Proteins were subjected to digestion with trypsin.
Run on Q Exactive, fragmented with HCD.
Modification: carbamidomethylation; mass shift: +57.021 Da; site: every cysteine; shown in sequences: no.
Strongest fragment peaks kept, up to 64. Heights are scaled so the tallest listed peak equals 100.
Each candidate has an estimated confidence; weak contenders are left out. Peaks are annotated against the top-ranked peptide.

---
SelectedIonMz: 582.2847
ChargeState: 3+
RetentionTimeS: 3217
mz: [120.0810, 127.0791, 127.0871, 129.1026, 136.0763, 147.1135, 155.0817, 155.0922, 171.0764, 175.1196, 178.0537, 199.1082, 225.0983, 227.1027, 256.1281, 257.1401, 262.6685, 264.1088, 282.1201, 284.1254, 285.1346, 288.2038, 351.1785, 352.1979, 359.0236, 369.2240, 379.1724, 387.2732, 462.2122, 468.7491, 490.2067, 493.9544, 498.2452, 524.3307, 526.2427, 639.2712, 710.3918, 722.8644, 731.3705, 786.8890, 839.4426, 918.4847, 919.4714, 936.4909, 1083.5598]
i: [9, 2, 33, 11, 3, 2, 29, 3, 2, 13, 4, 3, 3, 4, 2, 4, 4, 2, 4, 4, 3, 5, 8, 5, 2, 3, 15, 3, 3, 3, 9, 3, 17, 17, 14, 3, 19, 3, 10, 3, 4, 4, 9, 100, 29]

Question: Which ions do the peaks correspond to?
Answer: 175.1196 is y1 +R, 288.2038 is y2 +I, 387.2732 is y3 +V, 524.3307 is y4 +H, 262.6685 is y4++, 710.3918 is y6 +GE, 839.4426 is y7 +E, 936.4909 is y8 +P, 468.7491 is y8++, 1083.5598 is y9 +F, 731.3705 is y13++, 155.0817 is b2 +GP, 284.1254 is b3 +E, 918.4847 is y8-H2O, 919.4714 is y8-NH3, 786.8890 is y14-H2O++, 127.0871 is a2, 256.1281 is a3, 199.1082 is internal PE-CO, 225.0983 is internal SH, 227.1027 is internal PE, 257.1401 is internal HF-CO, 264.1088 is internal GSH-H2O, 282.1201 is internal GSH, 285.1346 is internal HF, 379.1724 is internal PGSH, 526.2427 is internal PGSHF, 120.0810 is imm(F)

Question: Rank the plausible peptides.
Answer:
1. GPEPGSHFPEGEHVIR - confident, 99%

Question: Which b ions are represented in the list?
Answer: b2 and b3.

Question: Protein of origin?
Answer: Sushi repeat-containing protein SRPX2 (SRPX2, O60687), residues 225 to 240.

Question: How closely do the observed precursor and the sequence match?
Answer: Calculated m/z 582.2849 implies an error of -0.3 ppm.

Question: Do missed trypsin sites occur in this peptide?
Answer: No, none.